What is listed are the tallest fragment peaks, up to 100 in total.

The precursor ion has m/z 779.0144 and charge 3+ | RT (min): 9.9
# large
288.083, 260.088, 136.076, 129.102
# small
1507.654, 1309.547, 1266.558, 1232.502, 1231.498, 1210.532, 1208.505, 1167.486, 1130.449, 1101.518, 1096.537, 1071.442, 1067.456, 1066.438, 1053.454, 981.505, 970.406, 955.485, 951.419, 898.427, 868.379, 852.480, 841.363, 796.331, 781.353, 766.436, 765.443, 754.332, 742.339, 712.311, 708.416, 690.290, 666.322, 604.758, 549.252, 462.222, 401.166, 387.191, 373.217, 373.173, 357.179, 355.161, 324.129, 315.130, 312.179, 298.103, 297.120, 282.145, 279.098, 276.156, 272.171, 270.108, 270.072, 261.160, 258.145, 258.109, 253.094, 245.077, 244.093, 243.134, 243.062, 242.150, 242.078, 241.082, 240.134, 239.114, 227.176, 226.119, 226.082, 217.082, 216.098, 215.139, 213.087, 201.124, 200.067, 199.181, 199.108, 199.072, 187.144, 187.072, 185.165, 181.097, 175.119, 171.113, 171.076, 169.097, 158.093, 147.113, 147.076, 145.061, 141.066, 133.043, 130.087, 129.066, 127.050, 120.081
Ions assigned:
147.113 → y1
276.156 → y2
462.222 → y4
549.252 → y5
712.311 → y6
841.363 → y7
970.406 → y8
1071.442 → y9
1208.505 → y10
604.758 → y10++
1309.547 → y11
1507.654 → y13
754.332 → y13++
288.083 → b2
401.166 → b3
129.102 → y1-H2O
130.087 → y1-NH3
258.145 → y2-H2O
387.191 → y3-H2O
270.072 → b2-H2O
145.061 → a1
260.088 → a2
373.173 → a3
169.097 → AP internal
171.113 → PT-CO internal
181.097 → PT-H2O internal
187.072 → GE internal
199.108 → PT internal
199.181 → II-CO internal
215.139 → IE-CO internal
216.098 → EN-CO internal
226.082 → EN-H2O internal
227.176 → II internal
239.114 → TH internal
243.134 → IE internal
244.093 → EN internal
297.120 → ENA-H2O internal
315.130 → ENA internal
357.179 → IEN internal
136.076 → immonium Y
Candidates:
#1 [Carbamidomethyl]-DDIIENAPTTHTEEYSGEEK [likely, 70%]
#2 another sequence or form [unlikely, 30%]
Observed mass: 2334.021 Da

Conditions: Source species: Homo sapiens. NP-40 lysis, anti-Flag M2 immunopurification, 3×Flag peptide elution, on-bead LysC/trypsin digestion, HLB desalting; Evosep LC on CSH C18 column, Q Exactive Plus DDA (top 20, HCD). Sample details: strain: MDA-MB-468; material: cell lysate; extract: anti-Flag immunopurification, on-bead digest. Proteolysis was carried out with trypsin. Fragment spectra were generated by HCD and measured on Q Exactive Plus.